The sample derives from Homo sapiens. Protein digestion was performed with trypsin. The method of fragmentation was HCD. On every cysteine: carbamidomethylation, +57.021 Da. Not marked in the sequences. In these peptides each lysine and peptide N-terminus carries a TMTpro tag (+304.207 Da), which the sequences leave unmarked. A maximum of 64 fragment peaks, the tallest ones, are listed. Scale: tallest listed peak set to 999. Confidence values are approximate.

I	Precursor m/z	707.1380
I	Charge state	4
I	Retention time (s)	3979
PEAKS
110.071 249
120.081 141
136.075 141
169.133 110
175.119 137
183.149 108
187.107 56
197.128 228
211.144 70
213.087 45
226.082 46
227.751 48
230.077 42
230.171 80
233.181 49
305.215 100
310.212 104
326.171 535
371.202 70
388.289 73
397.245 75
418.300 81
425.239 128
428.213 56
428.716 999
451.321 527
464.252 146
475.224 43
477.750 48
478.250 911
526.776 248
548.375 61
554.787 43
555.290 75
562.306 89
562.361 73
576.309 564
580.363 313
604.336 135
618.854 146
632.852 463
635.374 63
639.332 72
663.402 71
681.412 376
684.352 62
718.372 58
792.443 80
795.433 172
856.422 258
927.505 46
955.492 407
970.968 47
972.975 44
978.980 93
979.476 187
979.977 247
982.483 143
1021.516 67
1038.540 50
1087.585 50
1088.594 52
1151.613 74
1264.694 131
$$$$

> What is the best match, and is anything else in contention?
1. GNQHDVPVIPLDVVDNQTEK: 0.99

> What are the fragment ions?
110.07: imm. H
169.13: int(VP-CO)
183.15: int(IP-CO)
197.13: int(VP)
211.14: int(IP)
230.08: int(DN)
305.22: whole tag
310.21: int(PVI)
326.17: int(PLD)
371.20: b4++
425.24: int(PLDV)
428.21: int(VVDN)
428.72: b5++
451.32: y1+
478.25: b6++
526.78: b7++
576.31: b8++
580.36: y2+
604.34: b3+
632.85: b9++
635.37: int(PVIPLD)
639.33: int(PLDVVD)
663.40: y3-H2O+
681.41: y3+
792.44: y4-NH3+
795.43: b12++
856.42: b5+
927.51: y14-NH3++
955.49: b6+
1021.52: y6-NH3+
1038.54: y6+
1151.61: b8+
1264.69: b9+